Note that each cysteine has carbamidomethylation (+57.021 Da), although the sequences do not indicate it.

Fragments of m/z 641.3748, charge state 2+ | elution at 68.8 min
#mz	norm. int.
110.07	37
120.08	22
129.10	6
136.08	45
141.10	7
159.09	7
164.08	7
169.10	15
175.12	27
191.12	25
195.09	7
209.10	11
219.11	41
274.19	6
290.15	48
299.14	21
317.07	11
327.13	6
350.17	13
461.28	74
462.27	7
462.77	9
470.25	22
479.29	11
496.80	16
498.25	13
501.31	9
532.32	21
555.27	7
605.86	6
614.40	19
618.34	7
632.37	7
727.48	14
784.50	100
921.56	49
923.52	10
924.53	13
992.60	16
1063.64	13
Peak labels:
175.12	y1 +R
274.19	y2 +V
501.31	y4 +QV
614.40	y5 +L
727.48	y6 +L
784.50	y7 +G
921.56	y8 +H
461.28	y8++
992.60	y9 +A
496.80	y9++
1063.64	y10 +A
532.32	y10++
605.86	y11++ +F
219.11	b2 +AF
290.15	b3 +A
498.25	b5 +AH
555.27	b6 +G
191.12	a2
470.25	a5
632.37	precursor-H2O++
195.09	int HG
209.10	int AH
110.07	immonium H
120.08	immonium F
Potential peptides: {"AFAAHGLLQVVR": "high, 99%"}
Modified residues: none
Elemental formula: C59H96N18O14
Calculated mass: 1280.7353 Da
Bonds covered: 10 of 11
Source protein: Ran GTPase-activating protein (A0A0F7SKB3)
Species: Phaffia rhodozyma
Measured neutral mass: 1280.735 Da
Residues whose order the peaks leave open: Q9-V10

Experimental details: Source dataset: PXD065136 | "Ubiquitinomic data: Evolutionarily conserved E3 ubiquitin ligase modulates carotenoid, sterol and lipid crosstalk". Origin (species): Phaffia rhodozyma. The proteins were cleaved with trypsin. Acquired on Q Exactive HF-X with HCD.